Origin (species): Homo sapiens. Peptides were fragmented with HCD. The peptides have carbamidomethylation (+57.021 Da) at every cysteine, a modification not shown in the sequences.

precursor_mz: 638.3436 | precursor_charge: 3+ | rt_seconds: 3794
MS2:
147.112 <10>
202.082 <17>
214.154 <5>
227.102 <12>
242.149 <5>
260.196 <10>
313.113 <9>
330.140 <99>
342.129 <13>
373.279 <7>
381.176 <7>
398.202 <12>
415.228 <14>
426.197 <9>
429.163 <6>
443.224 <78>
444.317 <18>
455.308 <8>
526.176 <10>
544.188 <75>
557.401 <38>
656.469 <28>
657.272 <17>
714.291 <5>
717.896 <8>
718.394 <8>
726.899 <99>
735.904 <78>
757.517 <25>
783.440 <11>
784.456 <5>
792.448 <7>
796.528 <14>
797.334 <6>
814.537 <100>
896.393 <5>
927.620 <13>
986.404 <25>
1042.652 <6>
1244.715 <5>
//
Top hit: SNQIPEDSDLGTVIALIK (0.99)
Modifications: none
Elemental formula: C83H141N21O30
Theoretical neutral mass: 1912.0153 Da
Explained intensity: 93%
Source protein: Protocadherin gamma-B1 (PCDHGB1, Q9Y5G3)
Residues: 349-366
Protein's organism: Homo sapiens
Observed mass: 1912.009 Da
Marked peaks: 147.112 y1, 202.082 b2, 214.154 int. QI-CO, 227.102 int. PE, 242.149 int. QI, 260.196 y2, 313.113 b3-NH3, 330.140 b3, 342.129 int. PED, 373.279 y3, 415.228 a4, 426.197 b4-NH3, 429.163 int. PEDS, 443.224 b4, 444.317 y4, 455.308 y9-H2O++, 544.188 int. PEDSD, 557.401 y5, 656.469 y6, 657.272 int. PEDSDL, 726.899 y14-H2O++, 735.904 y14++, 757.517 y7, 783.440 y15-H2O++, 792.448 y15++, 796.528 y8-H2O, 814.537 y8, 927.620 y9, 986.404 b9, 1042.652 y10, 1244.715 y12